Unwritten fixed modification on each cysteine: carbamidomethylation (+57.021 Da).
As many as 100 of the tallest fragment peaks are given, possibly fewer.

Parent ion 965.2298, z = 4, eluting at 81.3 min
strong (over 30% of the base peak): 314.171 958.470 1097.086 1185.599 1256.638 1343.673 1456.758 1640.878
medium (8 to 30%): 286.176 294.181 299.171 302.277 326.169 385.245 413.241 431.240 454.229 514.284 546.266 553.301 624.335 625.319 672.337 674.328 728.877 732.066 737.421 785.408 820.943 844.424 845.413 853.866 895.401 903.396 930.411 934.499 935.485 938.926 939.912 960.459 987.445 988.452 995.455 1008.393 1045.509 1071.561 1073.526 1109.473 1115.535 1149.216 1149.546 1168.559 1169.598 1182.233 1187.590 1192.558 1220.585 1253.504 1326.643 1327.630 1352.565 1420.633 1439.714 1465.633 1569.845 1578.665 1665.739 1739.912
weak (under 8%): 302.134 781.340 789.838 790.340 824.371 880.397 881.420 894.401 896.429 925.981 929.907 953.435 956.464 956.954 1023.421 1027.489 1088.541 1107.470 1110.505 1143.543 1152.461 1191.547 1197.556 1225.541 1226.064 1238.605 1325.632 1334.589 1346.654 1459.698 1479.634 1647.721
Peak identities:
y_2	294.18
y_3	431.24
y_4	546.27
y_5	674.33
y_7	844.42
y_20(3+)	732.07
y_22(2+)	1169.60
b_3	286.18
b_4	385.25
b_17(2+)	881.42
b_19(2+)	995.46
y_10-H2O	1168.56
y_12-H2O	1326.64
y_12-NH3	1327.63
y_13-H2O	1439.71
y_17-H2O(2+)	925.98
b_16-NH3	1647.72
b_16-NH3(2+)	824.37
b_23-NH3(2+)	1192.56
Best hit: ATIVNEYGRGENDTGSPEVQVALLSANIDGLQDHFK
Match confidence: good, 90%
Competing matches: none found
Modified residues: none
Theoretical neutral mass: 3856.8868 Da
Matched intensity: 15%
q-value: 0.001
Neutral mass: 3856.890 Da
Residues whose order the peaks leave open: A1-I3, N5-T14, G15-S16, E18-V19, Q20-D29, G30-L31, F35-K36

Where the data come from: Enzyme used for proteolysis: trypsin. Instrument: Q Exactive HF-X; fragmentation: HCD.